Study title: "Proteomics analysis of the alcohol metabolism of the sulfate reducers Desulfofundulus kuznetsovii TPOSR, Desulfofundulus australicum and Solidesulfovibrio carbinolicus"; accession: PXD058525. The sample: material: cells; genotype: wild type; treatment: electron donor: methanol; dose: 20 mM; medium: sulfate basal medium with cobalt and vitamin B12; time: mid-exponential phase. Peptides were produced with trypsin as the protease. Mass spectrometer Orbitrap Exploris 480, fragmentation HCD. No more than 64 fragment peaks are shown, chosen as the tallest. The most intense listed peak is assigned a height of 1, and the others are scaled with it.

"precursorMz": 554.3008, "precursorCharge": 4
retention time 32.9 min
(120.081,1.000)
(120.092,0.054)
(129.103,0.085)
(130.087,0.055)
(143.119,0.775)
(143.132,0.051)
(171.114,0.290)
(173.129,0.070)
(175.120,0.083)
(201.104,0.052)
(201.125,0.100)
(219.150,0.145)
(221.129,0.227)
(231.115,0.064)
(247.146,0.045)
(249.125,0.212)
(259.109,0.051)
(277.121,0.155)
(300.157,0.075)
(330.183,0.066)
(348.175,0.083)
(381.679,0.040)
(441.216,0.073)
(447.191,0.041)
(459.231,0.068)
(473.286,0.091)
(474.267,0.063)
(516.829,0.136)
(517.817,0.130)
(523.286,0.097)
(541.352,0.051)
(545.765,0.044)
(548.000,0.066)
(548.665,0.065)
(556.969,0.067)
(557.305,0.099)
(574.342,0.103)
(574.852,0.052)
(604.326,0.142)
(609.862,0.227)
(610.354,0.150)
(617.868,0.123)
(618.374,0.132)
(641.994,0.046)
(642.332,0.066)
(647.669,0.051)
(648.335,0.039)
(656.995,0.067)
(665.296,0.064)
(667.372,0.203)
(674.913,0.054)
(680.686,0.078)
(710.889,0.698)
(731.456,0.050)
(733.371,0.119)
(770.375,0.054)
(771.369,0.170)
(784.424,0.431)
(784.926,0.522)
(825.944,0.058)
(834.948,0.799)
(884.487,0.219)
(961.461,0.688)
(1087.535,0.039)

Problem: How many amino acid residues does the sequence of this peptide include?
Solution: Residues: 20.

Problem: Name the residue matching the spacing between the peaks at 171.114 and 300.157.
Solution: A residue mass of 129.043, that of glutamate (E), matches the observed gap of 129.043.

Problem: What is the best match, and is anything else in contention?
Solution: GIEFVTFSDADVVRHPLVGR
How sure: 0.99
Other candidates: none found

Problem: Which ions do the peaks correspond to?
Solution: 120.081 [F immonium]; 143.119 [a2]; 171.114 [b2]; 173.129 [internal-VT-CO]; 175.120 [y1]; 201.125 [internal-VT]; 219.150 [internal-FV-CO]; 221.129 [internal-TF-CO]; 231.115 [internal-TF-H2O]; 247.146 [internal-FV]; 249.125 [internal-TF]; 259.109 [internal-EF-H2O]; 277.121 [internal-EF]; 300.157 [b3]; 474.267 [y13 3+]; 516.829 [y9 2+]; 523.286 [y14 3+]; 541.352 [y5]; 556.969 [y15 3+]; 557.305 [y15 3+ 13C]; 574.342 [y10 2+]; 609.862 [y11 2+]; 667.372 [y12 2+]; 680.686 [b19 3+]; 710.889 [y13 2+]; 784.424 [y14 2+]; 784.926 [y14 2+ 13C]; 825.944 [y15-H2O 2+]; 834.948 [y15 2+]; 884.487 [y16 2+]